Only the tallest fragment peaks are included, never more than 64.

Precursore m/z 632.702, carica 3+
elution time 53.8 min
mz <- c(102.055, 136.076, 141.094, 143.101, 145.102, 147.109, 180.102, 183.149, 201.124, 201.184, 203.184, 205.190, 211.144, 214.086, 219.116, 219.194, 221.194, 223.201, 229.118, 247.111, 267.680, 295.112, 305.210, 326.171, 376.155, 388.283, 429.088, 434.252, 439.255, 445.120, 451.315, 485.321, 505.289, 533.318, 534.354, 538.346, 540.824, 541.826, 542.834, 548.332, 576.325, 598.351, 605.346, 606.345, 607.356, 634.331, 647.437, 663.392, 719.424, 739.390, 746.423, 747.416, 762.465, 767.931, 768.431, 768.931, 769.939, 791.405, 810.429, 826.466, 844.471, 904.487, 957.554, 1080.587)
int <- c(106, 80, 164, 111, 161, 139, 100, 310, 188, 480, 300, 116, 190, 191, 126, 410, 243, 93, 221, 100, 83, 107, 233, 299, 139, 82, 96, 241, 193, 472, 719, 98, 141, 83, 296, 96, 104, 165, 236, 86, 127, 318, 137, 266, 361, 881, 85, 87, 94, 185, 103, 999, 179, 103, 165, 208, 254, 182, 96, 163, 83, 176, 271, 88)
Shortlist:
#1 [iTRAQ8plex]-EAELPLIDLM[Oxidation]K[iTRAQ8plex], very strong, 99%
Formula: C71[13C]14H146N18[15N]2O25S; Measured neutral mass: 1895.084 Da; Stretches of unproven order: D8-L9
Matched peaks: 102.055 -> imm(E) | 305.210 -> cleaved tag | 376.155 -> DLM[Oxidation] internal | 434.252 -> b_1 | 439.255 -> PLID internal | 451.315 -> y_1 | 505.289 -> b_2 | 534.354 -> y_2-CH4SO | 598.351 -> y_2 | 634.331 -> b_3 | 647.437 -> y_3-CH4SO | 719.424 -> a_4 | 747.416 -> b_4 | 762.465 -> y_4-CH4SO | 826.466 -> y_4 | 844.471 -> b_5 | 957.554 -> b_6

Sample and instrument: Taxonomy: Rattus rattus. Experimental condition: material: INS-1E insulinoma cells; strain: INS-1E. Cleavage enzyme: trypsin. MS/MS on LTQ Orbitrap Velos, fragmentation by HCD.